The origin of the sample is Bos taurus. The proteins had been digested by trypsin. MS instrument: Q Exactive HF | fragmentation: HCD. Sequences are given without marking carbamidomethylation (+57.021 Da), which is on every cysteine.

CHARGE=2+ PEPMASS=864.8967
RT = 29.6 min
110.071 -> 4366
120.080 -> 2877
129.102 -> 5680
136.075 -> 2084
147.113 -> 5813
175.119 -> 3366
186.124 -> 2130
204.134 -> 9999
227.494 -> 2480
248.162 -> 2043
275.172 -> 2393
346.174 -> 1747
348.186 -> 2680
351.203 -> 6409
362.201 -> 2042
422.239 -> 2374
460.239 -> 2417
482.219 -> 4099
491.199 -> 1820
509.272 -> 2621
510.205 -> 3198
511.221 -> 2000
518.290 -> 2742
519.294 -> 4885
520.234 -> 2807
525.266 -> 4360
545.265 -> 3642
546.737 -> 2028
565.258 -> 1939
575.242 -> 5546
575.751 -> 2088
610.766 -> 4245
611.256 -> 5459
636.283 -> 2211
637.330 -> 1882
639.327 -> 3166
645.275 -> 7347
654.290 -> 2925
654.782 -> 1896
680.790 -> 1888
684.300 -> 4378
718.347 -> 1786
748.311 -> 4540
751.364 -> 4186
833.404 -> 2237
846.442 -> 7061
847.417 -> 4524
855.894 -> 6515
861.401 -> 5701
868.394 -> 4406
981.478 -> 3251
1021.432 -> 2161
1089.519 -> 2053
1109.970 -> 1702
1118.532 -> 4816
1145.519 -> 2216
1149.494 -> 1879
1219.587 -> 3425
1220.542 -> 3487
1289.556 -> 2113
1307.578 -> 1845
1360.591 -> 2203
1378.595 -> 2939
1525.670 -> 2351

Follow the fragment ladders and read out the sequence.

The precursor ion (m/z 864.8967, charge 2+) has a neutral mass of 1727.779 Da.

y series, read from the C-terminus, beginning at water plus a proton (19.018):
y1 147.113: +128.095 = K
y2 204.134: +57.021 = G
y3 351.203: +147.069 = F
y4 422.239: +71.036 = A
y5 509.272: +87.033 = S
y? 637.330: +128.058 = a gap that fits Q, or A + G (order open)
y? 868.394: +231.064 = a gap that fits A + C(+57.02) (order open)
y? 981.478: +113.084 = L/I
y? 1118.532: +137.054 = H
y? 1219.587: +101.055 = T
Remaining mass between the last y ion and MH+: 509.20 = an unassigned stretch

b ladder from the N-terminus, baseline proton = 1.007:
b? 510.205: +509.198 = an unassigned stretch
b? 611.256: +101.051 = T
b? 748.311: +137.055 = H
b? 861.401: +113.090 = L/I
b? 1021.432: +160.031 = C(+57.02)
b? 1149.494: +128.062 = a gap that fits Q, or A + G (order open)
b? 1220.542: +71.048 = A
b? 1307.578: +87.036 = S
b? 1378.595: +71.017 = A
b? 1525.670: +147.075 = F
From the final b ion to the whole peptide (MH+ minus water): 185.11 = a gap that fits G + K (order open)

Given the precursor mass, the b ion at 1021.432 and the y ion at 637.330 break bonds that are 71.03 apart: A
Given the precursor mass, the b ion at 1149.494 and the y ion at 637.330 break bonds that are 57.03 apart: G

Partial sequence: [gap 509.198]THLCAGASAFGK. L = Leu or Ile.

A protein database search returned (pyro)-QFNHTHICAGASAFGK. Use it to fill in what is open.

Gap 509.198 -> (pyro)-QFNH (509.202)
Peptide mass: 1727.784 Da (calculated).

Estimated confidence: confident
Assignments:
- y2, 204.13
- b12-H2O++, 645.28
- precursor-H2O++, 855.89
- y3, 351.20
- y1, 147.11
- b7, 861.40
- y1-H2O, 129.10
- b10++, 575.24
- b5, 611.26
- y11, 1118.53
- b6, 748.31
- y9, 868.39
- immonium H, 110.07
- b11++, 610.77
- int(HICA), 482.22
- b11, 1220.54
- y12, 1219.59
- y10, 981.48
- b4, 510.21
- b13, 1378.60
- b12++, 654.29
- immonium F, 120.08
- y5, 509.27
- y4, 422.24
- b14, 1525.67
- a7, 833.40
- b13-H2O, 1360.59
- b8, 1021.43
- y2-H2O, 186.12
- b12-H2O, 1289.56
- b9++, 546.74
- b8++, 511.22
- b13-H2O++, 680.79
- y7, 637.33
- b10, 1149.49
- b12, 1307.58
- y8-NH3++, 346.17